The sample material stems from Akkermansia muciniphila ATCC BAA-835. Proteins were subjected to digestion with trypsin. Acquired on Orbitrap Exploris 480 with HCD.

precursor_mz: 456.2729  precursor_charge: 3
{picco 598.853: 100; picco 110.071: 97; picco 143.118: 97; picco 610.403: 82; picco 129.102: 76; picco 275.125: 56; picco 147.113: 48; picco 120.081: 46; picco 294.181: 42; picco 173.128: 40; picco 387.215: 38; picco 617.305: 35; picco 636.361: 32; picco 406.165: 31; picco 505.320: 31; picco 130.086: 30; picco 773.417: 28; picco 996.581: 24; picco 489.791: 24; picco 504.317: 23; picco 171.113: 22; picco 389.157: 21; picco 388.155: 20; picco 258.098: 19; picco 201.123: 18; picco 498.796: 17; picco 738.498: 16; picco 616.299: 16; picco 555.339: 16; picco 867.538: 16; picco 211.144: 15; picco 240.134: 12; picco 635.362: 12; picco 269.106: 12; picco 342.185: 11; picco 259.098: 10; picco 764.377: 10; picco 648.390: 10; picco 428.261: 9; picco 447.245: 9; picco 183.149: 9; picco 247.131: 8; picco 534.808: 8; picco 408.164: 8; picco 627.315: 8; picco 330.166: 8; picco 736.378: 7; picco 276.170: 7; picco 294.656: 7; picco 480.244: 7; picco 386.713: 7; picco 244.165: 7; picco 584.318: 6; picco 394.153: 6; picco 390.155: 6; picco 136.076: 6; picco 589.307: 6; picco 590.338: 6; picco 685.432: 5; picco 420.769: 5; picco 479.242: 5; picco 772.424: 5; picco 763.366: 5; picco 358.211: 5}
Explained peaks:
147.113	y1
244.165	y2
610.403	y5
738.498	y6
867.538	y7
996.581	y8
498.796	y8^2+
555.339	y9^2+
598.853	y10^2+
648.390	y11^2+
171.113	b2
129.102	y1-H2O
130.086	y1-NH3
489.791	y8-H2O^2+
590.338	y10-NH3^2+
240.134	b3-H2O
143.118	a2
330.166	int(SIE)
Leading candidate: AVSIEEKPLRPK
Probability: 99%
Also possible: none close
PTMs: none
Elemental formula: C61H107N17O18
Precursor error: -0.8 ppm
Cleavages seen: 9 of 11
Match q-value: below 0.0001
Neutral mass: 1365.797 Da
Order not shown by the fragments: P8-R10
Likely interfering peptide: HHMPIFK, charge 2, m/z 455.24; its peaks: b2 275.125, y2 294.181, b3 406.165, y4 504.317, b5 616.299, y5 635.362, b6 763.366